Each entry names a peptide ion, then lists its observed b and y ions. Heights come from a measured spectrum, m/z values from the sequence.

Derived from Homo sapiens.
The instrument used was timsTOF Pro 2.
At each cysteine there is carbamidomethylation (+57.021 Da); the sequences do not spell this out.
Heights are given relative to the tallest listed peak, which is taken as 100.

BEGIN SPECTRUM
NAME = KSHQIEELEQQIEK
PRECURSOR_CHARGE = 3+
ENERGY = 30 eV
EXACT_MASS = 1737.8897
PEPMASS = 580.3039
# mass/charge | int | ion
389.239 | 98 | y3
483.256 | 96 | b8++
517.298 | 80 | y4
594.336 | 66 | b5
645.357 | 76 | y5
723.378 | 48 | b6
774.399 | 66 | y6
796.899 | 84 | b13++
852.421 | 100 | b7
887.483 | 65 | y7
1016.526 | 62 | y8
END SPECTRUM

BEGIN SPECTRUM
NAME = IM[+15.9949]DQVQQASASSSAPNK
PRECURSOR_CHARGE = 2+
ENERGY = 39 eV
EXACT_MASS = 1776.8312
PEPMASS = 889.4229
# mass/charge | int | ion
358.208 | 100 | y3
376.154 | 64 | b3
504.212 | 45 | b4
516.278 | 51 | y5
603.281 | 69 | b5
690.342 | 43 | y7
731.339 | 45 | b6
761.379 | 51 | y8
848.411 | 53 | y9
859.398 | 47 | b7
930.435 | 39 | b8
1047.506 | 65 | y11
1175.565 | 45 | y12
1274.634 | 50 | y13
1349.600 | 37 | b13
END SPECTRUM

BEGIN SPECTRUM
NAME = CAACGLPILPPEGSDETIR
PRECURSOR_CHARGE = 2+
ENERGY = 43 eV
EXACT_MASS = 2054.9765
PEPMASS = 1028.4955
# mass/charge | int | ion
389.251 | 25 | y3
520.164 | 38 | b5
633.248 | 100 | b6
777.374 | 45 | y7
843.385 | 33 | b8
956.469 | 56 | b9
1100.522 | 44 | y10
1213.606 | 33 | y11
1423.743 | 44 | y13
END SPECTRUM

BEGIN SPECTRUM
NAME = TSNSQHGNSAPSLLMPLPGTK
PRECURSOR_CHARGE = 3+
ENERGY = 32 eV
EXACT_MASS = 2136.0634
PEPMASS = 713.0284
# mass/charge | int | ion
248.160 | 30 | y2
372.210 | 36 | y7++
402.235 | 16 | y4
457.192 | 22 | b9++
485.294 | 17 | y9++
492.710 | 48 | b10++
515.319 | 6 | y5
518.221 | 10 | b5
541.237 | 24 | b11++
577.336 | 28 | y11++
584.753 | 23 | b12++
612.372 | 100 | y6
641.295 | 24 | b13++
697.837 | 34 | b14++
743.412 | 59 | y7
763.357 | 30 | b15++
826.344 | 35 | b8
856.496 | 18 | y8
868.425 | 34 | b17++
913.376 | 25 | b9
969.580 | 7 | y9
984.413 | 29 | b10
1056.612 | 17 | y10
1153.665 | 31 | y11
1168.498 | 10 | b12
1281.582 | 22 | b13
1394.666 | 13 | b14
END SPECTRUM

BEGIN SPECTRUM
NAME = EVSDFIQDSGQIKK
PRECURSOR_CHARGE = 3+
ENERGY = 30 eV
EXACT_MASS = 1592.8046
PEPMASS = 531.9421
# mass/charge | int | ion
275.208 | 56 | y2
388.292 | 58 | y3
508.790 | 100 | y9++
516.350 | 41 | y4
639.838 | 58 | y11++
660.404 | 42 | y6
683.354 | 51 | y12++
775.431 | 27 | y7
819.388 | 56 | b7
1016.573 | 31 | y9
1078.469 | 30 | b10
1163.642 | 38 | y10
END SPECTRUM

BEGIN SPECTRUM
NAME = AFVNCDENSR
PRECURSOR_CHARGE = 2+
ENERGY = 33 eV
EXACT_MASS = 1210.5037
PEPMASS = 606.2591
# mass/charge | int | ion
219.113 | 20 | b2
318.181 | 60 | b3
432.224 | 46 | b4
505.237 | 39 | y4
620.263 | 22 | y5
707.282 | 30 | b6
780.294 | 44 | y6
894.337 | 100 | y7
993.405 | 34 | y8
END SPECTRUM

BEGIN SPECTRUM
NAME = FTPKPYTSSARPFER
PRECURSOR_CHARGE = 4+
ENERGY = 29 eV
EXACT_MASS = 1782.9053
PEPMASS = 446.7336
# mass/charge | int | ion
431.730 | 13 | y7++
451.230 | 5 | y3
475.246 | 13 | y8++
505.253 | 18 | b9++
525.770 | 17 | y9++
548.283 | 31 | y4
571.324 | 11 | b5
607.302 | 23 | y10++
655.828 | 100 | y11++
719.875 | 10 | y12++
734.387 | 9 | b6
805.404 | 6 | b14++
862.453 | 13 | y7
949.485 | 6 | y8
1213.596 | 8 | y10
END SPECTRUM

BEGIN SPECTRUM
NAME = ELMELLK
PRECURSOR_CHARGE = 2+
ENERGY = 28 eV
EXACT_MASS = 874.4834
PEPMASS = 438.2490
# mass/charge | int | ion
243.134 | 46 | b2
260.197 | 33 | y2
373.281 | 41 | y3
374.174 | 70 | b3
502.324 | 72 | y4
633.364 | 100 | y5
END SPECTRUM

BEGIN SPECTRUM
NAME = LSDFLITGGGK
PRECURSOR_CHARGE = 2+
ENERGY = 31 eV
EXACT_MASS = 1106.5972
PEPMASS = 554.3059
# mass/charge | int | ion
318.177 | 100 | y4
419.225 | 39 | y5
463.219 | 42 | b4
532.309 | 48 | y6
576.303 | 22 | b5
645.393 | 73 | y7
689.387 | 48 | b6
792.461 | 35 | y8
907.488 | 51 | y9
994.520 | 29 | y10
END SPECTRUM

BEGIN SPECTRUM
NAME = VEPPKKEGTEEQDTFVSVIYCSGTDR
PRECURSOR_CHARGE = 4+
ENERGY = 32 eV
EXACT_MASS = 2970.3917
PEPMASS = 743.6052
# mass/charge | int | ion
391.194 | 39 | y3
429.674 | 82 | y7++
448.215 | 24 | y4
483.766 | 66 | b9++
486.216 | 72 | y8++
535.247 | 99 | y5
695.278 | 73 | y6
784.876 | 75 | b14++
858.341 | 100 | y7
858.410 | 67 | b15++
907.944 | 95 | b16++
951.460 | 76 | b17++
971.425 | 42 | y8
1000.994 | 41 | b18++
1057.536 | 57 | b19++
1070.494 | 32 | y9
1095.568 | 33 | b10
1139.068 | 38 | b20++
1157.526 | 5 | y10
1256.594 | 25 | y11
END SPECTRUM

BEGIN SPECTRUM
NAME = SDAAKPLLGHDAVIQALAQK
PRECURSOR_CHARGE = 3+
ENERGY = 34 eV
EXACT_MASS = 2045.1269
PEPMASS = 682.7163
# mass/charge | int | ion
274.103 | 50 | b3
345.140 | 63 | b4
346.208 | 17 | y3
459.293 | 38 | y4
495.772 | 78 | b10++
530.330 | 51 | y5
553.285 | 57 | b11++
588.804 | 83 | b12++
597.336 | 22 | y11++
638.338 | 79 | b13++
658.388 | 55 | y6
683.372 | 83 | b7
694.880 | 34 | b14++
738.930 | 100 | y14++
758.910 | 12 | b15++
771.472 | 32 | y7
787.457 | 42 | y15++
794.428 | 54 | b16++
796.456 | 22 | b8
851.504 | 58 | y16++
853.478 | 56 | b9
870.541 | 59 | y8
886.489 | 58 | b18++
887.023 | 48 | y17++
922.541 | 39 | y18++
941.578 | 61 | y9
950.518 | 25 | b19++
980.055 | 54 | y19++
990.537 | 42 | b10
1056.605 | 24 | y10
1193.664 | 35 | y11
1250.685 | 27 | y12
1275.669 | 31 | b13
END SPECTRUM